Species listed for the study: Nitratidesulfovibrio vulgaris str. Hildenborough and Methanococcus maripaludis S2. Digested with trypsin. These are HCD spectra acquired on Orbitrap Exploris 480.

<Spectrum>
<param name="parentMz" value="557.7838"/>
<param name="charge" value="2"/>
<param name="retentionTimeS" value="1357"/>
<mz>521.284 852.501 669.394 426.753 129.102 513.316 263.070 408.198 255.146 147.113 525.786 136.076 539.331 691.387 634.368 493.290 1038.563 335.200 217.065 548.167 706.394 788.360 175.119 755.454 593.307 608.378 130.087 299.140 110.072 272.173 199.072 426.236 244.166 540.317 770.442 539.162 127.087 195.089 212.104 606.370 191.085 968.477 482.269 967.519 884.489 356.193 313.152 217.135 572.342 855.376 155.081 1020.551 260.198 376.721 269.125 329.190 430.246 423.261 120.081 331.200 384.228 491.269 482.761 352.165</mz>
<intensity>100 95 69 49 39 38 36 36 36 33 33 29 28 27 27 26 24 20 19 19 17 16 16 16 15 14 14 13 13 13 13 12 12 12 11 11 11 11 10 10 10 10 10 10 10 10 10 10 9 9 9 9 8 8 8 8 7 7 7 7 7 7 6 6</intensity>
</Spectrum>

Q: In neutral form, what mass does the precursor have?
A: The m/z less the proton mass (1.00728), all multiplied by 2, is 1113.553 Da.

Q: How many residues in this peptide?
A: Residue count: 9.

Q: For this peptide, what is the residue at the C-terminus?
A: Lysine (K).

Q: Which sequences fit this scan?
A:
- M[Oxidation]DPFGKYIK (high)

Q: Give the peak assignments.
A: 147.113 is y1, 260.198 is y2, 423.261 is y3, 608.378 is y5, 755.454 is y6, 852.501 is y7, 426.753 is y7^2, 967.519 is y8, 263.070 is b2, 855.376 is b7, 129.102 is y1-18, 130.087 is y1-17, 199.072 is b2-64, 525.786 is parent-64^2, 430.246 is internal-PFGK, 593.307 is internal-PFGKY, 706.394 is internal-PFGKYI, 120.081 is immonium F, 136.076 is immonium Y
Looks chimeric with: HGVNIIGPNTPGLASPK/3 at m/z 557.98, with 195.089 is b2, 244.166 is y2, 331.200 is y3, 408.198 is b4, 521.284 is b5, 572.342 is y6, 634.368 is b6, 669.394 is y7, 691.387 is b7, 770.442 is y8, 884.489 is y9, 1038.563 is y11